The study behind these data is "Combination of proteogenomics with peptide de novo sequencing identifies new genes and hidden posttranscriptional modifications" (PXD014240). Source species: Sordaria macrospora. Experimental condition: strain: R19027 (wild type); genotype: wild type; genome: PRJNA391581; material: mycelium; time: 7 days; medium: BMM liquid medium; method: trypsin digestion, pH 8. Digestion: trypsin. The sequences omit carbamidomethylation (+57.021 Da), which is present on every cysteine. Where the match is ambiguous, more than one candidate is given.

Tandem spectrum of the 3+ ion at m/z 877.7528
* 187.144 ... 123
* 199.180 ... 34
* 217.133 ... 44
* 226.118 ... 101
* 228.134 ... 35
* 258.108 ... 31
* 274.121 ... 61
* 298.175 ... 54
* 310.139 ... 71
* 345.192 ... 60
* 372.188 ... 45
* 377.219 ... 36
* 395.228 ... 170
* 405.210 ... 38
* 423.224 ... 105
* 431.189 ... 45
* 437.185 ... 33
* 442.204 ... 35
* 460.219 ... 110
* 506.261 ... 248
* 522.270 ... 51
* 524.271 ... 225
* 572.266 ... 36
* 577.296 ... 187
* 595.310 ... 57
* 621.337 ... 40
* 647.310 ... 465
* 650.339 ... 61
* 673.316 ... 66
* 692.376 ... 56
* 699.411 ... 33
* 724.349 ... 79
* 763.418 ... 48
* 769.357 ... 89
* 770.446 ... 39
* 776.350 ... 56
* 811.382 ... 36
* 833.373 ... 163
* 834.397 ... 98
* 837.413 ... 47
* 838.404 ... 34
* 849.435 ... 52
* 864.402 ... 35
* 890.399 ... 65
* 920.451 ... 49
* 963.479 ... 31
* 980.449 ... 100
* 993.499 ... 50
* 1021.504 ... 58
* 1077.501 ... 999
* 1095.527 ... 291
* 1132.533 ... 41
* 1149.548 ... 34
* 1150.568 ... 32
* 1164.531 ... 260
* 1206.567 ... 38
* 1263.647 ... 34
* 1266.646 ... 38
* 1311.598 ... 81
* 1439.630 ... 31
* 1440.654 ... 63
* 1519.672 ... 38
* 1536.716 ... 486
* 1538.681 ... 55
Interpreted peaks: 647.310: y7 | 776.350: y8 | 833.373: y9 | 980.449: y10 | 1077.501: y11 | 1164.531: y12 | 1311.598: y13 | 1439.630: y15 | 1536.716: y16 | 310.139: b3 | 423.224: b4 | 524.271: b5 | 595.310: b6 | 724.349: b7 | 811.382: b8 | 1095.527: b11 | 1519.672: y16-NH3 | 405.210: b4-H2O | 506.261: b5-H2O | 577.296: b6-H2O | 864.402: b9-H2O | 395.228: a4 | 226.118: int PGA | 372.188: int SANV | 431.189: int PFGE | 460.219: int PGAFS
Peptide candidates:
  [-17.0265]-QPTITAESANVPGAFSPFGEPSGSGSR	near certain
PTMs: cyclisation to pyroglutamate on the N-terminus; Elemental formula: C114H171N31O41; Error: +4.4 ppm; Explained intensity: 71%; Cleavages seen: 15 of 26; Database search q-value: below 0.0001; Protein: EDE1 protein (SMACR_08160, A0A8S8ZCT8); Taxon: Sordaria macrospora; Neutral mass: 2630.237 Da